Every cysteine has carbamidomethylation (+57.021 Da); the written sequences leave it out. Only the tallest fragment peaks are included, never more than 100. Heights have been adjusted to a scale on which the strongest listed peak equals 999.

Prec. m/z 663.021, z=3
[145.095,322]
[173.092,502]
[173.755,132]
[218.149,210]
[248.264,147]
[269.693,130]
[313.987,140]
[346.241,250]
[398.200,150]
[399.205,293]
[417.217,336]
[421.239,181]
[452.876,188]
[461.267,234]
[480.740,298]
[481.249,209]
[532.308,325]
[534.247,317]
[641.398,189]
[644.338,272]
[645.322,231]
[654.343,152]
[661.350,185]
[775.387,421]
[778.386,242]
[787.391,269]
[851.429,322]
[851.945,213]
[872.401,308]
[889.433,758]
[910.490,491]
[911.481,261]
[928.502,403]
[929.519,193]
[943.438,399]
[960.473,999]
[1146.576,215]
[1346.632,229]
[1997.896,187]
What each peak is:
960.473  y9
889.433  y8
173.092  b2
910.490  b9-H2O
775.387  y7
928.502  b9
943.438  y9-NH3
532.308  y5
145.095  a2
851.429  y16 2+
872.401  y8-NH3
480.740  y9 2+
787.391  y15 2+
911.481  b9-NH3
346.241  y3
778.386  y15-H2O 2+
461.267  y4
1346.632  y13
1146.576  y11
218.149  y2
641.398  b6
661.350  y6
421.239  b8 2+
First choice: TAIKQVEASVANNEADKAK - very strong
Modified residues: none; Elemental formula: C83H143N25O31; Monoisotopic mass: 1986.0382 Da; From protein: Small ribosomal subunit protein bS20 (rpsT, A0ABN3ZB09); Position in protein: 30-48; Observed mass: 1986.041 Da; Order not fixed by the main ion series: T1-A2, Q5-V6, E7-A8, A18-K19

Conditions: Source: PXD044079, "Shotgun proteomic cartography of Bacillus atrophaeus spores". The biological source of the sample is Bacillus atrophaeus ATCC 9372. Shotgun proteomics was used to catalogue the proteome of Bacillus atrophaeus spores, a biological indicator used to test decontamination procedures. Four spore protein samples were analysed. The sample: strain: ATCC 9372; material: spores; extract: SDS-PAGE single band, trypsin digest. Digestion of the proteins employed trypsin. Mass spectrometer used: Q Exactive HF.